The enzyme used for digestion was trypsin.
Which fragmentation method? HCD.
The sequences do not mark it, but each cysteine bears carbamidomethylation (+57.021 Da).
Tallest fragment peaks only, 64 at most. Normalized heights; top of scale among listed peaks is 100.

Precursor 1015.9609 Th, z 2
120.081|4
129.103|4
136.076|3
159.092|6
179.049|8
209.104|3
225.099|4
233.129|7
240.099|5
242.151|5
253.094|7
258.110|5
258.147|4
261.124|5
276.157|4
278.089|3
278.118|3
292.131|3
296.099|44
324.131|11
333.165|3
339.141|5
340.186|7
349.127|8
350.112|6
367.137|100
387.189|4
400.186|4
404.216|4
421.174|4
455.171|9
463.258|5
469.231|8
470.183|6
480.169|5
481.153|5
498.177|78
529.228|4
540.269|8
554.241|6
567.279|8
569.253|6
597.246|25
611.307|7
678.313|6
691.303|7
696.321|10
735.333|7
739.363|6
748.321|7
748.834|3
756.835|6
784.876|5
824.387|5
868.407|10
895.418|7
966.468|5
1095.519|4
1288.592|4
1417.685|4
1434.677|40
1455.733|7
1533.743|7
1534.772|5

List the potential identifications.
1. [+43.0058]-DHAMVPLEEAAQEYQEK	99%

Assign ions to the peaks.
y1-H2O at 129.103 | immonium Y at 136.076 | internal HA at 209.104 | internal QE-H2O at 240.099 | internal QE at 258.110 | y2-H2O at 258.147 | y2 at 276.157 | b2-H2O at 278.089 | internal YQ at 292.131 | b2 at 296.099 | a3 at 339.141 | internal PLE at 340.186 | b3-H2O at 349.127 | b3 at 367.137 | y3-NH3 at 387.189 | internal EAAQ at 400.186 | y3 at 404.216 | internal QEY at 421.174 | internal PLEE at 469.231 | a4 at 470.183 | b4-H2O at 480.169 | b4 at 498.177 | internal PLEEA at 540.269 | y4 at 567.279 | a5 at 569.253 | b5 at 597.246 | internal PLEEAA at 611.307 | y5-H2O at 678.313 | y5 at 696.321 | y6 at 824.387 | y7 at 895.418 | y12 at 1434.677 | y13 at 1533.743

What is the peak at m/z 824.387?
You are looking at y6 at m/z 824.387, which corresponds to the last 6 residues (QEYQEK), charge 1+.

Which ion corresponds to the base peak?
You are looking at b3 at m/z 367.137, which corresponds to the first 3 residues (DHA), charge 1+.

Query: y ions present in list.
y2, y3, y4, y5, y6, y7, y12 and y13.